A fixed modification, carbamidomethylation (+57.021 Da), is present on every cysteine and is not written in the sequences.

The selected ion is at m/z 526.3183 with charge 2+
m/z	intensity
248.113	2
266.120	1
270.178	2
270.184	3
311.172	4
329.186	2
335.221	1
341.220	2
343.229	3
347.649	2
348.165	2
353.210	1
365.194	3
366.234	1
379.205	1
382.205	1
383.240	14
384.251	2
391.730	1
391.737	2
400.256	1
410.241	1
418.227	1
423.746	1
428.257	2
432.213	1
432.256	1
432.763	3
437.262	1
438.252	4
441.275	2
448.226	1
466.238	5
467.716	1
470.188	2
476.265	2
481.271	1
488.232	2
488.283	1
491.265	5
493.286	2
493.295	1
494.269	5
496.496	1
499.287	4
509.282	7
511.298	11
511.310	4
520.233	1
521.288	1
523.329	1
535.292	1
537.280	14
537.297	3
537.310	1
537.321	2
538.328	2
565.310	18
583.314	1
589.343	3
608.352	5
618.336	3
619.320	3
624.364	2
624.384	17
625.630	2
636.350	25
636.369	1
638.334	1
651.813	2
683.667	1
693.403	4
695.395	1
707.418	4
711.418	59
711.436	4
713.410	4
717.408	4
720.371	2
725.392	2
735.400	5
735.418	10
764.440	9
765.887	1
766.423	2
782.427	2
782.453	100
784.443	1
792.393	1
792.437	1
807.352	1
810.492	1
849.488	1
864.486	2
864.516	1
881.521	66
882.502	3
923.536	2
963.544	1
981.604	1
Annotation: 782.453 = y7; 881.521 = y8; 711.418 = y6; 624.384 = y5; 383.240 = y3; 511.298 = y4; 764.440 = y7-H2O; 494.269 = y4-NH3; 466.238 = internal SIQH; 693.403 = y6-H2O; 270.184 = b3; 365.194 = internal QHV; 493.286 = y4-H2O; 864.486 = y8-NH3; 341.220 = b4; 428.257 = b5; 391.730 = y7²⁺; 523.329 = b6-H2O; 432.256 = y8-H2O²⁺; 400.256 = a5; 410.241 = b5-H2O
Ranked matches:
#1 AVVASIQHVK 99%
Modifications: none; Chemical formula: C47H82N14O13; Mass error: +3.3 ppm; Intensity explained: 58%; Bonds covered: 6 of 9; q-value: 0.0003; Stretches of unproven order: A1-V2, H8-K10

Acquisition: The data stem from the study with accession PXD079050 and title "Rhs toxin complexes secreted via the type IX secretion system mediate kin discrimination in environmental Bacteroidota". The biological source of the sample is Chryseobacterium nematophagum. Experimental condition: material: culture supernatant (secreted proteins); time: overnight culture; extract: TCA precipitation. Digestion of the proteins employed trypsin. Measured on timsTOF HT.